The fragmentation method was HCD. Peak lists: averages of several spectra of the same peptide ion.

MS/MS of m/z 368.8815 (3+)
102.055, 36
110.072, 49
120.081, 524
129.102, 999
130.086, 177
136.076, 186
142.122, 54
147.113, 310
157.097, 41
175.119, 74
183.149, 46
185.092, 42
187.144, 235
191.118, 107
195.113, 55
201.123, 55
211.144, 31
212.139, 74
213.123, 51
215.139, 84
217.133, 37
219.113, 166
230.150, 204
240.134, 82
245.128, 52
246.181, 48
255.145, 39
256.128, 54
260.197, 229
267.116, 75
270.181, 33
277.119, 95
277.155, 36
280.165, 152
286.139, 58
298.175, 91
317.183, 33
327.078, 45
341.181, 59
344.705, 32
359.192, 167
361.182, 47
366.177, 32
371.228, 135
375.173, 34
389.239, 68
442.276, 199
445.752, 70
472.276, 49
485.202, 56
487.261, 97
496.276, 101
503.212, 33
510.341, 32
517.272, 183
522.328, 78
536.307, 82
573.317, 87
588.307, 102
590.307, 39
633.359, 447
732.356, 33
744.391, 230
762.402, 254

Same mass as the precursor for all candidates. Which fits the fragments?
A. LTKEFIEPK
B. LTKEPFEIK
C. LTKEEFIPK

Candidate B. Matched b and y ions stand at 8 for A, 11 for B and 8 for C.

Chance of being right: 0.99
Matched peaks: 102.055 [immonium E] | 120.081 [immonium F] | 129.102 [y1-H2O] | 130.086 [y1-NH3] | 147.113 [y1] | 187.144 [a2] | 212.139 [int(TK-H2O)] | 215.139 [b2] | 217.133 [int(PF-CO)] | 230.150 [int(TK)] | 245.128 [int(PF)] | 260.197 [y2] | 277.119 [int(FE)] | 317.183 [y5^2+] | 341.181 [int(TKE-H2O)] | 359.192 [int(TKE)] | 371.228 [y3-H2O] | 389.239 [y3] | 445.752 [y7^2+] | 472.276 [b4] | 487.261 [int(PFEI)] | 496.276 [y8^2+] | 503.212 [int(EPFE)] | 536.307 [y4] | 633.359 [y5] | 744.391 [y6-H2O] | 762.402 [y6]